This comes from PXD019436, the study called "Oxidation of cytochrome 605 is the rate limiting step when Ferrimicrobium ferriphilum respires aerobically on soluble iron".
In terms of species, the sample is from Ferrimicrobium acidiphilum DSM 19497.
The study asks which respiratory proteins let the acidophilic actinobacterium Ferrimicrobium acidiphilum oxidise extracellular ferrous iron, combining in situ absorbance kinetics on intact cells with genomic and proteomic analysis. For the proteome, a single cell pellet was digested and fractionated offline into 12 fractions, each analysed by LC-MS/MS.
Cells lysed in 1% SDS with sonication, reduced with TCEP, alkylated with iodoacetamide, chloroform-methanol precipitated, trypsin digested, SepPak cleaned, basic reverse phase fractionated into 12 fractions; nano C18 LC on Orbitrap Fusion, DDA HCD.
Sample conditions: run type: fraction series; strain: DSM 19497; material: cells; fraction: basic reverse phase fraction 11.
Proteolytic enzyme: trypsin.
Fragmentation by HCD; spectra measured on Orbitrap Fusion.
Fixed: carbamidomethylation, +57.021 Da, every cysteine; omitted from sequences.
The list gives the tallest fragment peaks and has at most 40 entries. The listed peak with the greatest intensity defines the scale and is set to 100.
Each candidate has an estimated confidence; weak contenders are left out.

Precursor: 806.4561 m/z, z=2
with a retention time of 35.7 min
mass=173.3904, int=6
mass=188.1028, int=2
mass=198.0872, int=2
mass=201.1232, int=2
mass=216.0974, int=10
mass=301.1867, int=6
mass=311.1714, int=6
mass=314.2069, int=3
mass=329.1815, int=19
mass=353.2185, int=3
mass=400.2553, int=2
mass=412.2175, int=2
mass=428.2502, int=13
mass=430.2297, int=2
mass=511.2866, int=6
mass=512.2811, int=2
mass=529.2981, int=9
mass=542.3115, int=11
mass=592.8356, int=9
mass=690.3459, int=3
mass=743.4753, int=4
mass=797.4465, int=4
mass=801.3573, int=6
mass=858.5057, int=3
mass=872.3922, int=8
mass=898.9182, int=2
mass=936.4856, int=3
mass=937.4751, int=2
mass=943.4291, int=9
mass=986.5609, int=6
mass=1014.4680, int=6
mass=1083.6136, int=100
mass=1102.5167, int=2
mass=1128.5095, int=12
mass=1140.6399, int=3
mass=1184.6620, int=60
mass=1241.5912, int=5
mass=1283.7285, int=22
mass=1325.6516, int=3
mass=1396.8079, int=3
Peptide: NTLVTPGADASLLAIR
How sure: 0.90
Monoisotopic mass: 1610.8992 Da | Cleavages seen: 7 of 15 | Protein's organism: Ferrimicrobium acidiphilum
Fragment matches:
1083.6136: y11
1184.6620: y12
1283.7285: y13
329.1815: b3
428.2502: b4
542.3115: y11(2+)
216.0974: b2
529.2981: b5
592.8356: y12(2+)
301.1867: a3
511.2866: b5-H2O
986.5609: y10
311.1714: b3-H2O
743.4753: y7
797.4465: prec-H2O(2+)
1396.8079: y14
314.2069: TLV internal
858.5057: y8
201.1232: VT internal
188.1028: a2
198.0872: b2-H2O
400.2553: a4